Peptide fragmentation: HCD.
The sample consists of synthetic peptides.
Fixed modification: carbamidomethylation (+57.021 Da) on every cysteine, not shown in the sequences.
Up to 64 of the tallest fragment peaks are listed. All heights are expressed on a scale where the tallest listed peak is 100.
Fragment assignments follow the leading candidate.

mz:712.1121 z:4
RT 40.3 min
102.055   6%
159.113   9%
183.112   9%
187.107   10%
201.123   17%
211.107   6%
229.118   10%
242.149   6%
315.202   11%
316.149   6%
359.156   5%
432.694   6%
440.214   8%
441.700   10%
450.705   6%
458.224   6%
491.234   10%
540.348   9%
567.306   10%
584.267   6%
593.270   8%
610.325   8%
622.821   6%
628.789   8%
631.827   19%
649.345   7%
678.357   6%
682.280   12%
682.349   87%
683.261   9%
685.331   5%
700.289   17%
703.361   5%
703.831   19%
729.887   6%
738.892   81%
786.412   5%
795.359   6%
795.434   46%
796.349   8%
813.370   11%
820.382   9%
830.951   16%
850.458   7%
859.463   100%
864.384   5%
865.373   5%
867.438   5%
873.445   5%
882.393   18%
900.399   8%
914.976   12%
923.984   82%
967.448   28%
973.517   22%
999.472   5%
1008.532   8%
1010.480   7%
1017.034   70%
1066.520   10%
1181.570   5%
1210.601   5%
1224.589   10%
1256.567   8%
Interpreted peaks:
* 315.20 = y(3) +PAK
* 540.35 = y(5) +PK
* 567.31 = y(10)²⁺
* 631.83 = y(11)²⁺ +E
* 682.35 = y(12)²⁺ +T
* 738.89 = y(13)²⁺ +L
* 795.43 = y(14)²⁺ +L
* 830.95 = y(15)²⁺ +A
* 859.46 = y(16)²⁺ +G
* 923.98 = y(17)²⁺ +E
* 973.52 = y(18)²⁺ +V
* 649.35 = y(18)³⁺
* 1017.03 = y(19)²⁺ +S
* 678.36 = y(19)³⁺
* 229.12 = b(2) +EV
* 700.29 = b(7)
* 813.37 = b(8) +I
* 900.40 = b(9) +S
* 999.47 = b(10) +V
* 1256.57 = b(13) +EGA
* 622.82 = y(11)-H2O²⁺
* 729.89 = y(13)-H2O²⁺
* 850.46 = y(16)-H2O²⁺
* 914.98 = y(17)-H2O²⁺
* 211.11 = b(2)-H2O
* 682.28 = b(7)-H2O
* 683.26 = b(7)-NH3
* 795.36 = b(8)-H2O
* 796.35 = b(8)-NH3
* 882.39 = b(9)-H2O
* 102.06 = a(1)
* 201.12 = a(2)
* 159.11 = internal-SV-CO
* 187.11 = internal-SV
* 242.15 = internal-GAL
* 316.15 = internal-SVE
* 359.16 = internal-TEQ
Suggested sequence: EVENGNGISVEGALLTEQDVNHPKPAK - secure, 99%
Backbone bonds with an ion: 14 of 26 | Observed mass: 2844.419 Da | Order taken from the database: E1-V2, E3-G7, Q18-H22, P23-K24, P25-K27